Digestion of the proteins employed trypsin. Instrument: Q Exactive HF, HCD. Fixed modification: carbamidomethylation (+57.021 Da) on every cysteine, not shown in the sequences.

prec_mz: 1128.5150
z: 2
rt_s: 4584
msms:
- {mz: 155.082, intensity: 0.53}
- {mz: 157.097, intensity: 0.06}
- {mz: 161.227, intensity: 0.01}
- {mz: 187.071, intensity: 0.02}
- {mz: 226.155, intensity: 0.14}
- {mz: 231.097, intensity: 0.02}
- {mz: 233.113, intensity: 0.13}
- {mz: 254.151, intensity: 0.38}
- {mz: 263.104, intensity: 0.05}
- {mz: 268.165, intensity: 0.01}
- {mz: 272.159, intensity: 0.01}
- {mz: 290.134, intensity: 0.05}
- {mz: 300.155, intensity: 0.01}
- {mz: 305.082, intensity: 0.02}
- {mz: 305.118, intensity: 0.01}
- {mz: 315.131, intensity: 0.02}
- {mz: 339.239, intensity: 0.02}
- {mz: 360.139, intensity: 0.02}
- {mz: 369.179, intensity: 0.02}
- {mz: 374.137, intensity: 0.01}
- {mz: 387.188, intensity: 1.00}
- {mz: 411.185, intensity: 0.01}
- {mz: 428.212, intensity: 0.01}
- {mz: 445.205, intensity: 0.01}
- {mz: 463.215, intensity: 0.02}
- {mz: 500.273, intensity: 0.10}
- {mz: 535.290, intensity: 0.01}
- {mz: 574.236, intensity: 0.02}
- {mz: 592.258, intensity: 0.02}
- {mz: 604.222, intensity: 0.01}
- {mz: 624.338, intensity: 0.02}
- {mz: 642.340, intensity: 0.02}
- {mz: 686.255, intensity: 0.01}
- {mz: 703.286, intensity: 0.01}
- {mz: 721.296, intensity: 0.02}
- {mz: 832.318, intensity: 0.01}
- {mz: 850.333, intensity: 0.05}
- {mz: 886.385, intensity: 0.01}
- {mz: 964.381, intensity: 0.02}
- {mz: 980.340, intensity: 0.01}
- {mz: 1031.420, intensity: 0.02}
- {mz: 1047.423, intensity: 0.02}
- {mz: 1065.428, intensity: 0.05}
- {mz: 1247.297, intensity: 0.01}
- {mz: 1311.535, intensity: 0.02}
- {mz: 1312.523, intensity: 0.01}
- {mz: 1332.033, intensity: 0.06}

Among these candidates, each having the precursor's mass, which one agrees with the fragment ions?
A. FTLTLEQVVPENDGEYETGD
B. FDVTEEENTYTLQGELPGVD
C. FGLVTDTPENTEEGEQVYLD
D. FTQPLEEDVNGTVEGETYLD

The answer is FDVTEEENTYTLQGELPGVD, option B.

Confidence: 0.99
Marked peaks: int PG 155.082; int GV 157.097; int GE 187.071; int TE 231.097; y2 233.113; int PGV 254.151; b2 263.104; int LPG 268.165; y3 290.134; int GEL 300.155; int QGE 315.131; int TEE 360.139; y4-18 369.179; y4 387.188; int LQGE 428.212; b4-18 445.205; b4 463.215; y5 500.273; b5-18 574.236; b5 592.258; b6-18 703.286; b6 721.296; b7-18 832.318; b7 850.333; b8 964.381; b9-18 1047.423; b9 1065.428; b11-18 1311.535; b11-17 1312.523